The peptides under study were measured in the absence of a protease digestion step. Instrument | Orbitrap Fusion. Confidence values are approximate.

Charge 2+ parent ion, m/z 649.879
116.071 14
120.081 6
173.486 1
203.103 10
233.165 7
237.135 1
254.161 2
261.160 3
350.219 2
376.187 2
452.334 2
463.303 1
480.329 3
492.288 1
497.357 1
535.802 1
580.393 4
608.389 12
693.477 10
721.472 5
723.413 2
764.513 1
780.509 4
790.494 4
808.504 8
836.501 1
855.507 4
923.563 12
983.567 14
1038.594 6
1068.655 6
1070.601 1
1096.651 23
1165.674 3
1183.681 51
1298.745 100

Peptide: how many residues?
The peptide has 11 residues.

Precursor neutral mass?
1297.743 Da, i.e. (m/z − 1.00728) × 2.

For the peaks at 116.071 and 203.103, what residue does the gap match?
The match is serine (S): gap 87.032, residue mass 87.032.

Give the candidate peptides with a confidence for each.
1) FIDPRLLQISP | confident

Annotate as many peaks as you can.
{"116.071": "y1", "120.081": "immonium F", "203.103": "y2", "233.165": "a2", "254.161": "internal PR", "261.160": "b2", "376.187": "b3", "480.329": "internal PRLL", "492.288": "b8^2", "608.389": "internal PRLLQ", "721.472": "internal PRLLQI", "808.504": "y7-18", "855.507": "b7", "923.563": "y8", "983.567": "b8", "1038.594": "y9", "1068.655": "a9", "1096.651": "b9", "1165.674": "b10-18", "1183.681": "b10", "1298.745": "prec"}

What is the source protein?
Mitogen-activated protein kinase kinase kinase kinase 4 (MAP4K4, O95819), residues 859 to 869.

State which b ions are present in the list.
b2, b3, b7, b8, b9 and b10.

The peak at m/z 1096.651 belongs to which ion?
The peak at m/z 1096.651 is assigned to b9, which represents the first 9 residues (FIDPRLLQI), charge 1+.

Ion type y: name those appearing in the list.
y1, y2, y8 and y9.